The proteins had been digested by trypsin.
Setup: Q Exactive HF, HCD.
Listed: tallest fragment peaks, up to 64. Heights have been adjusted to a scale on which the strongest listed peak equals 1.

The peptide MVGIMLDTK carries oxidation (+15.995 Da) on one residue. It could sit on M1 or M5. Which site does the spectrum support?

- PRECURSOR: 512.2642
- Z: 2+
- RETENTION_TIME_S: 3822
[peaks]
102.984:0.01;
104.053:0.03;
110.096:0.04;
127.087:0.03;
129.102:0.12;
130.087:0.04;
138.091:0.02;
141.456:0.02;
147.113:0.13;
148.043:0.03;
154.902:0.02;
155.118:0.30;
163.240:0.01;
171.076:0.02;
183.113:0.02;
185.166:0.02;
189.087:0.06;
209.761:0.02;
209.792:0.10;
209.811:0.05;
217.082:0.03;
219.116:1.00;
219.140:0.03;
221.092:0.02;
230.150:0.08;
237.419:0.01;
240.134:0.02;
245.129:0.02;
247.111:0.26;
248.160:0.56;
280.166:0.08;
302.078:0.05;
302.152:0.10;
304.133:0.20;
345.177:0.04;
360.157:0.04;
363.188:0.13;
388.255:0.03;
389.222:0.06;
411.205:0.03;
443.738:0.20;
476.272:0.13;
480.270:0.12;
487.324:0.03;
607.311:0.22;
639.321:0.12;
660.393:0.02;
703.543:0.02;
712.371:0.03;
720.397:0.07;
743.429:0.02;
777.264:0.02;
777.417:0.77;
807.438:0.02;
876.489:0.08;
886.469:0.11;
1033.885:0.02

The peptide is M[Oxidation]VGIMLDTK, with the modification on M1. There is a fit between b2 at 247.111, y5 at 607.311 and y7 at 777.417 and M1, and none between b2 at 247.111, y5 at 607.311 and y7 at 777.417 and M5.

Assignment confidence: 99%
Fragment annotation:
219.116	a2
777.417	y7
248.160	y2
247.111	b2
607.311	y5
304.133	b3
363.188	y3
476.272	y4
147.113	y1
129.102	y1-H2O
302.152	GIM internal
876.489	y8
230.150	y2-H2O
720.397	y6
189.087	DT-CO internal
360.157	MLD internal
130.087	y1-NH3
345.177	y3-H2O
712.371	b7-CH4SO
104.053	immonium M
217.082	DT internal
183.113	b2-CH4SO
240.134	b3-CH4SO